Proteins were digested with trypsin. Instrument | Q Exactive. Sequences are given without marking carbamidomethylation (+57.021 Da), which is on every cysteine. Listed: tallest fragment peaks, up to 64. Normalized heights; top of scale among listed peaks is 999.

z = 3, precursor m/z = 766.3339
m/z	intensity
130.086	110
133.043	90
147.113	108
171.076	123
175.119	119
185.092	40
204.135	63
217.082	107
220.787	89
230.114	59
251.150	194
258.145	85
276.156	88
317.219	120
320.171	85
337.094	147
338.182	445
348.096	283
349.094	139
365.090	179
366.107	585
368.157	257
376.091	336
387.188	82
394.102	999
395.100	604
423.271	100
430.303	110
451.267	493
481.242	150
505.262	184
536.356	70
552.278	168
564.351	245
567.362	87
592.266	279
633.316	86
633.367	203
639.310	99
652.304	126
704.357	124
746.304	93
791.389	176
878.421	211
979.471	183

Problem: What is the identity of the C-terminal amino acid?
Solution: Lysine (K)

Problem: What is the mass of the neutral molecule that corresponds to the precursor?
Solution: M = (m/z − 1.00728) × 3 = 2295.980 Da.

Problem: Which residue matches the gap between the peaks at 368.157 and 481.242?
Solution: For a gap of 113.085, the match is leucine or isoleucine (L/I), with residue mass 113.084.

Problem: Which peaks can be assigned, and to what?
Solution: y1 147.11 | y2 276.16 | y4 505.26 | y5 633.32 | y6 704.36 | y7 791.39 | y8 878.42 | y9 979.47 | b3 368.16 | b4 481.24 | b5 552.28 | b6 639.31 | y1-NH3 130.09 | y2-H2O 258.15 | y3-NH3 387.19 | C(cam) immonium 133.04

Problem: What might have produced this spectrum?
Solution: TEHLASCSEDSTTSSAQTQEK [99%]

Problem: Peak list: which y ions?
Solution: y1, y2, y4, y5, y6, y7, y8 and y9.

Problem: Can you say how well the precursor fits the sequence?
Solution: Compared with the calculated m/z (766.3326), the error amounts to +1.6 ppm.

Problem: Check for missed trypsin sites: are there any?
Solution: No missed sites.

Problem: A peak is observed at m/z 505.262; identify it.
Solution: m/z: 505.262 | Ion: y4 | Description: the last 4 residues (TQEK), charge 1+